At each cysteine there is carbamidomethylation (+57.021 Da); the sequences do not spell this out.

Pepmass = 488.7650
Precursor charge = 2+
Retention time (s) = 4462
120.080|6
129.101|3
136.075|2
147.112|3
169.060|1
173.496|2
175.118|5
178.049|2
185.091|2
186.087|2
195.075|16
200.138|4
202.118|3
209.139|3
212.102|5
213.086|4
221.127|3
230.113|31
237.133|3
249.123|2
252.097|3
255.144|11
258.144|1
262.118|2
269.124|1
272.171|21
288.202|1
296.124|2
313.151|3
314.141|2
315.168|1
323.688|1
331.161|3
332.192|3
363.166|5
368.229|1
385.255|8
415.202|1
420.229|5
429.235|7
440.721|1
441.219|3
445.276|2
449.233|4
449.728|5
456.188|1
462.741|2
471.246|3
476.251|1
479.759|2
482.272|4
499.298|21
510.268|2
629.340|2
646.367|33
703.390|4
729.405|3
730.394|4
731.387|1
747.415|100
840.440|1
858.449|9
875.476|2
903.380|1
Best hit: TQTFNLPR (0.99)
PTMs: none
Molecular formula: C43H69N13O13
Calculated monoisotopic mass: 975.5138 Da
Share of listed intensity explained: 76%
Backbone bonds with an ion: 7 of 7
Order not fixed by the main ion series: none
Annotated peaks: immonium F (120.080), y1 (175.118), a2 (202.118), b2-H2O (212.102), b2-NH3 (213.086), int. TF-CO (221.127), b2 (230.113), int. TF (249.123), y2-NH3 (255.144), int. FN (262.118), y2 (272.171), b3-H2O (313.151), y5 2+ (323.688), b3 (331.161), int. TFN (363.166), y3-NH3 (368.229), y3 (385.255), y7-H2O 2+ (429.235), int. TFNL (476.251), precursor-H2O 2+ (479.759), y4-NH3 (482.272), y4 (499.298), y5-NH3 (629.340), y5 (646.367), y6-H2O (729.405), y6-NH3 (730.394), y6 (747.415), y7-NH3 (858.449), y7 (875.476)

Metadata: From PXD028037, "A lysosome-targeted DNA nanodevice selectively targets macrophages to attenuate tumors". The sample under study is from Mus musculus. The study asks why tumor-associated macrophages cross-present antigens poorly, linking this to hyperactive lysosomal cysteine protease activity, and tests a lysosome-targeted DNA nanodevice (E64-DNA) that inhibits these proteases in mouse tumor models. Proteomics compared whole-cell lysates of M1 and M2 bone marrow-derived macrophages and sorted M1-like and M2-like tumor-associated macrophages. Peptides were generated by digestion with trypsin. The mass spectrometer used was Orbitrap Fusion Lumos, with HCD as the fragmentation method.